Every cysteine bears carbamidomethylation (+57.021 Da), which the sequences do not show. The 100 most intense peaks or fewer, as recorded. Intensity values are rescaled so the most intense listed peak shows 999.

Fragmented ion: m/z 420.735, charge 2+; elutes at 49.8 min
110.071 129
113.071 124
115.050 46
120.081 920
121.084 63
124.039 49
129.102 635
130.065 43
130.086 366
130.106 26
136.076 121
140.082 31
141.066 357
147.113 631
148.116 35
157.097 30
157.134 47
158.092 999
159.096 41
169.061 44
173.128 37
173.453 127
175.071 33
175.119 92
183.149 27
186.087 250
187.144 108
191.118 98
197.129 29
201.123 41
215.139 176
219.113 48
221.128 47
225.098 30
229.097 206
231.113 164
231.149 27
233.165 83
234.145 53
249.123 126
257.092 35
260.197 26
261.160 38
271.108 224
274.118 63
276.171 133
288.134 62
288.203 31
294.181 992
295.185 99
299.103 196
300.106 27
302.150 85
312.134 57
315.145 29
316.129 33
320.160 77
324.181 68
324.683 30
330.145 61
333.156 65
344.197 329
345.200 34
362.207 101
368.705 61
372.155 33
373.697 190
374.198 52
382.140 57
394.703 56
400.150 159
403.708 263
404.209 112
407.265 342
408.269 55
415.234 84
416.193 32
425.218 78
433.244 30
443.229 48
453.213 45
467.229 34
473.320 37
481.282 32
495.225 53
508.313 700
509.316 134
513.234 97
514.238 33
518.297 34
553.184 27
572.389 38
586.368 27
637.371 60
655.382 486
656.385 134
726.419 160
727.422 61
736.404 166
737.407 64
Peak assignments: 120.081 Imm-F; 121.084 Imm-F 13C; 129.102 y1-H2O; 130.086 y1-NH3; 130.106 y1-H2O 13C; 147.113 y1; 148.116 y1 13C; 158.092 a2; 159.096 a2 13C; 169.061 b2-NH3; 186.087 b2; 187.144 TL-CO internal; 191.118 AF-CO internal; 197.129 TL-H2O internal; 215.139 TL internal; 219.113 AF internal; 221.128 FT-CO internal; 231.113 FT-H2O internal; 233.165 LF-CO internal; 249.123 FT internal; 261.160 LF internal; 276.171 y2-H2O; 294.181 y2; 295.185 y2 13C; 302.150 AFT-H2O internal; 315.145 b3-H2O; 316.129 b3-NH3; 320.160 AFT internal; 333.156 b3; 344.197 FTL-H2O internal; 345.200 FTL-H2O internal 13C; 362.207 FTL internal; 407.265 y3; 408.269 y3 13C; 416.193 b4-H2O; 433.244 AFTL internal; 508.313 y4; 509.316 y4 13C; 637.371 y5-H2O; 655.382 y5; 656.385 y5 13C; 726.419 y6; 727.422 y6 13C
Candidate sequences: {"NAFTLFK": "99%"}
Formula: C41H61N9O10 | Theoretical neutral mass: 839.4541 Da | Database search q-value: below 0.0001 | Source protein: Deoxyribonuclease (SMUL_0865, A0AA86E1U4) | Taxon: Sulfurospirillum multivorans | Neutral mass: 839.455 Da | Order taken from the database: none

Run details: The study's record names Sulfurospirillum multivorans and Sulfurospirillum cavolei NBRC 109482. Recorded for this sample: material: cells; extract: crude extract, short SDS gel cleanup. The proteins underwent trypsin digestion. Fragment spectra were generated by HCD and measured on Orbitrap Fusion.